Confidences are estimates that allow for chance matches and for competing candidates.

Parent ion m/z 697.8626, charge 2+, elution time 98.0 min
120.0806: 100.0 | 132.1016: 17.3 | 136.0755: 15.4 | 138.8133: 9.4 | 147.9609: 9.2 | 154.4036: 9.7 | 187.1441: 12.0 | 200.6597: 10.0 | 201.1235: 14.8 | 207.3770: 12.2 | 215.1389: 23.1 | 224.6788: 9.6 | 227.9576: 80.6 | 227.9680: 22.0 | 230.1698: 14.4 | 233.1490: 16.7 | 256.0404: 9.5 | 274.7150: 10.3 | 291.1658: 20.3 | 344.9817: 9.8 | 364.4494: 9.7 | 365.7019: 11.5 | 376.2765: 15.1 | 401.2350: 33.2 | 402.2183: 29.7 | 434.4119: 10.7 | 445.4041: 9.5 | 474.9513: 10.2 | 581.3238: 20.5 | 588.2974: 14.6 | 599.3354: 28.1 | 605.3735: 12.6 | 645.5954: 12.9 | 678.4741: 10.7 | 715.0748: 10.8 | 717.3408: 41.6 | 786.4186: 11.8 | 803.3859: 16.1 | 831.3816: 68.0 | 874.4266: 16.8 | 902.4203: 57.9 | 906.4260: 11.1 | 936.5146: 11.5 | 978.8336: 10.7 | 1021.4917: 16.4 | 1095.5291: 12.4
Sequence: (tmt)-GDWENAFITL, 99%
Modified residues: a TMT 6/10/11-plex tag on the N-terminus | Chemical formula: C62[13C]4H96N13[15N]O19 | Precursor error: +1.8 ppm | Share of listed intensity explained: 44% | Backbone bonds with an ion: 7 of 9 | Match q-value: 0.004 | From protein: Laminin subunit beta-1 (LanB1, P11046) | Position in protein: 642-651 | Protein's organism: Drosophila melanogaster | Measured neutral mass: 1393.711 Da
Peak identities: y1+ 132.1016 | y2+ 233.1490 | b2+ 402.2183 | b3+ 588.2974 | b4+ 717.3408 | b5+ 831.3816 | b6+ 902.4203 | y2-H2O+ 215.1389 | a5+ 803.3859 | a6+ 874.4266 | imm F 120.0806 | whole tag 230.1698

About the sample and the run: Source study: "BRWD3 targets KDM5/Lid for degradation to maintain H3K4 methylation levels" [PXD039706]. The sample under study is from Drosophila melanogaster. The sample was digested using trypsin. Spectra were recorded on Orbitrap Fusion using HCD fragmentation.